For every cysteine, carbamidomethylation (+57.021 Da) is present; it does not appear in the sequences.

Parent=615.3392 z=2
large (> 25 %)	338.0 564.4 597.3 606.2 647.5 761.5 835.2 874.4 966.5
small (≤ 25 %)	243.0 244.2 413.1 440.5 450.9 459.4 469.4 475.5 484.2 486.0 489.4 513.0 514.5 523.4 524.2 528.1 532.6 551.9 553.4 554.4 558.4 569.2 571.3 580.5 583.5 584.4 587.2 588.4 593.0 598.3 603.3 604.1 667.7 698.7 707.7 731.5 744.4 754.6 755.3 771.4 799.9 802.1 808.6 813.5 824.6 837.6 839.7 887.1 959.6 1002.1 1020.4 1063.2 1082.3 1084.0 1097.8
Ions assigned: 459.4 = y4, 647.5 = y6 +GM, 761.5 = y7 +N, 874.4 = y8 +L, 469.4 = b4, 583.5 = b5 +N, 771.4 = b7 +GM, 744.4 = y7-NH3, 966.5 = b9-H2O, 606.2 = p-H2O++
Rank 1: ELILNGMNVAR, probability 98%
PTMs: none
Mass error: +3.3 ppm
Bond coverage: 4 of 10
Organism: Acetobacterium wieringae
Residues whose order the peaks leave open: E1-I3, G6-M7, N8-R11

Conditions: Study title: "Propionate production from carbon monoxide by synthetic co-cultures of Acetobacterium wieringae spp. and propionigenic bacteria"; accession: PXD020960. Organisms in this study: Acetobacterium wieringae and Anaerotignum neopropionicum DSM 3847. The study asks how a synthetic co-culture of the carboxydotrophic acetogen Acetobacterium wieringae strain JM and the propionigenic Anaerotignum neopropionicum converts carbon monoxide into propionate. Co-cultures grown on CO with acetate were sampled for proteomics at the acetogenic phase (day 4) and at later propionigenic phases (days 11 and 15); gel lanes were cut into slices and measured separately. Recorded for this sample: strain: Acetobacterium wieringae strain JM + Anaerotignum neopropionicum DSM 3847; material: cell pellet; treatment: carbon monoxide with 20 mM acetate; medium: basal medium with 1 mM formate, 0.1 g/L yeast extract, 20 mM acetate, CO/N2/CO2 (50:30:20) headspace; time: day 4; extract: SDS lysate, in-gel trypsin digest; fraction: gel slice 2. Protease: trypsin. Fragmentation by CID; spectra measured on LTQ Orbitrap. Fragments were measured at unit resolution, so match them within 0.5 m/z.